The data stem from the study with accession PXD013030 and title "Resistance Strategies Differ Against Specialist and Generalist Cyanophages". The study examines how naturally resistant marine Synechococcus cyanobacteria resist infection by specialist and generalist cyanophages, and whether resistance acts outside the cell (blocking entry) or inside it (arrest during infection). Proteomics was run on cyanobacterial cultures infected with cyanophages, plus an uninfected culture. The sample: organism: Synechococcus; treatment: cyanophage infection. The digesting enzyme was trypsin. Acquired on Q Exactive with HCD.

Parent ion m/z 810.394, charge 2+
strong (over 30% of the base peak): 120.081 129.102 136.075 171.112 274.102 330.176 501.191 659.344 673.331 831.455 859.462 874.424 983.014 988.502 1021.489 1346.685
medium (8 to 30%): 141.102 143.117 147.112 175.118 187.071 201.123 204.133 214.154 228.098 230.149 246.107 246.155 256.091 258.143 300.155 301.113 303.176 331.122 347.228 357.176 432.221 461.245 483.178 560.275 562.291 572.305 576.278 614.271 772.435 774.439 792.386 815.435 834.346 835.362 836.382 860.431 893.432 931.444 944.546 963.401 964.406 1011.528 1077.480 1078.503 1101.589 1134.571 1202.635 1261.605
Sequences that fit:
1. ESNTSIESVLQEQR: 95%
Modifications: none
Formula: C65H110N20O28
Calculated monoisotopic mass: 1618.7798 Da
Cleavages seen: 9 of 13
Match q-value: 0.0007
Observed mass: 1618.773 Da
Cleavage: one end was not made by the enzyme
Stretches of unproven order: E1-N3, T4-S5, V9-L10
Peaks accounted for: y1 175.118 | y2 303.176 | b3 331.122 | y3 432.221 | b5-H2O 501.191 | y4 560.275 | b6-H2O 614.271 | y6 772.435 | y7 859.462 | y8 988.502 | y9 1101.589